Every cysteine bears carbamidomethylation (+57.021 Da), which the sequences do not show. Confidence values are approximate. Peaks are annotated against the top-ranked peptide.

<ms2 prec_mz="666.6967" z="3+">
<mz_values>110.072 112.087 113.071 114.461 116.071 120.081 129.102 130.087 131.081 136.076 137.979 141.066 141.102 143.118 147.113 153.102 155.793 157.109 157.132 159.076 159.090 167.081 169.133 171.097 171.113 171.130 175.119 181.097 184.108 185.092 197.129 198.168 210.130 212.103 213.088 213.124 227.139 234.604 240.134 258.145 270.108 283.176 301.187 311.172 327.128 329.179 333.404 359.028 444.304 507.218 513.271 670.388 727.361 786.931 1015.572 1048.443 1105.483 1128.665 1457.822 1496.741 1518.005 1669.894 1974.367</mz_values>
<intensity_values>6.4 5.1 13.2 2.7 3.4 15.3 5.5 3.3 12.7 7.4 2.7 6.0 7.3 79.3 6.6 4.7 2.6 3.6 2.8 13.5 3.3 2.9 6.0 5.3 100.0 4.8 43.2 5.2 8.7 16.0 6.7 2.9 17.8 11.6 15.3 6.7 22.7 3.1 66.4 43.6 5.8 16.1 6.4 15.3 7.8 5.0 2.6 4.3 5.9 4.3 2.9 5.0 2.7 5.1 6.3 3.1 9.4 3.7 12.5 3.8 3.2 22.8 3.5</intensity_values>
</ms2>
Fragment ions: imm. R-NH3 = 112.09 | imm. F = 120.08 | int. AS-CO = 131.08 | int. AS-H2O = 141.07 | a2 = 143.12 | b2-H2O = 153.10 | y1-H2O = 157.11 | int. AS = 159.08 | b2 = 171.11 | y1 = 175.12 | int. PD-CO = 185.09 | int. GGP = 212.10 | int. PD = 213.09 | b3-H2O = 240.13 | b3 = 258.15 | int. PDG = 270.11 | a4 = 301.19 | b4-H2O = 311.17 | int. PDGG = 327.13 | b4 = 329.18 | y3 = 444.30 | y14^2 = 786.93 | y8-NH3 = 1015.57 | y13 = 1457.82 | y15 = 1669.89
Top candidate: VASAPDGGPTLAQLFELRR (0.90)
Modified residues: none | Chemical formula: C88H144N26O27 | Calculated mass: 1997.0694 Da | Mass error: -0.6 ppm | Bond coverage: 7 of 18 | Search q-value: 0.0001 | Taxon: Cupriavidus necator | Neutral mass: 1997.068 Da

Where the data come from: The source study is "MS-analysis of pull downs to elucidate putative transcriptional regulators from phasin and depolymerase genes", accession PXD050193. Organism: Cupriavidus necator H16. The sample: strain: Re2058/pCB113 (derived from H16); material: promoter pull-down eluate from crude protein extract; medium: mineral salts medium with canola oil and urea; treatment: promoter DNA pull-down. The peptides come from proteins digested with trypsin. Source instrument: Q Exactive HF. These are deconvoluted peaks, so an ion of higher charge, the precursor included, can appear at its 1+ m/z.